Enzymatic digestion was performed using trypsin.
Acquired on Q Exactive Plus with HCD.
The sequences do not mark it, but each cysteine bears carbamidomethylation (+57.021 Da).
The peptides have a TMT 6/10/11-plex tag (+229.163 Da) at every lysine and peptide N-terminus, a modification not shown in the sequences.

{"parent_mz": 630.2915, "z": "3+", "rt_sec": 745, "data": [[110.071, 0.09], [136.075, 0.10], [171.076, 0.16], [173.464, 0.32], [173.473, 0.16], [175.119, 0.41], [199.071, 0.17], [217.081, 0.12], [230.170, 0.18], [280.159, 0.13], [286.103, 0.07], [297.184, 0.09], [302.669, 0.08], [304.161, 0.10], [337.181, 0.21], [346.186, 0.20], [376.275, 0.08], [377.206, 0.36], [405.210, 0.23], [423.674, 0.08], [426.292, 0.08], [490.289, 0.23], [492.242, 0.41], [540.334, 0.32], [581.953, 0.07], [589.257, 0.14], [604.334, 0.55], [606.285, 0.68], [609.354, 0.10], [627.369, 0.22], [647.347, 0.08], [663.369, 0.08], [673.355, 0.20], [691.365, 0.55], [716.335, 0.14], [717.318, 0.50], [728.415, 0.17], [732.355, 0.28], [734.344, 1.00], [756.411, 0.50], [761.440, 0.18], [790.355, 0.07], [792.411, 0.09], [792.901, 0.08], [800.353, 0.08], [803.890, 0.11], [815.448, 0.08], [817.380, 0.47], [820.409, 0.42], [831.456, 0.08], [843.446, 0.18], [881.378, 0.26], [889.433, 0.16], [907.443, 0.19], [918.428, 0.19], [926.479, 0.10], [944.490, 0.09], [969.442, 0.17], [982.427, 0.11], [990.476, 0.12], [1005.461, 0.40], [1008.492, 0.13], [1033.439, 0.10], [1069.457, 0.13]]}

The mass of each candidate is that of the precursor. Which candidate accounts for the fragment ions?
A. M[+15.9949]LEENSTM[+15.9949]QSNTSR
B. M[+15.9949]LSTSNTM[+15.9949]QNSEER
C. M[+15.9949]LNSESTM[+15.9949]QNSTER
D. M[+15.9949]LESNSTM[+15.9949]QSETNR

C.

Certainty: 0.99
Fragment ions:
175.119 y1
199.071 internal SE-H2O
217.081 internal SE
230.170 intact tag
304.161 y2
377.206 b1
405.210 y3
426.292 b2-CH4SO
490.289 b2
492.242 y4
540.334 b3-CH4SO
589.257 y5-NH3
604.334 b3
606.285 y5
627.369 b4-CH4SO
663.369 a4
673.355 b4-H2O
691.365 b4
716.335 y6-H2O
717.318 y6-NH3
734.344 y6
756.411 b5-CH4SO
792.411 a5
817.380 y7-CH4SO
820.409 b5
843.446 b6-CH4SO
881.378 y7
889.433 b6-H2O
907.443 b6
918.428 y8-CH4SO
944.490 b7-CH4SO
982.427 y8
990.476 b7-H2O
1005.461 y9-CH4SO
1008.492 b7
1069.457 y9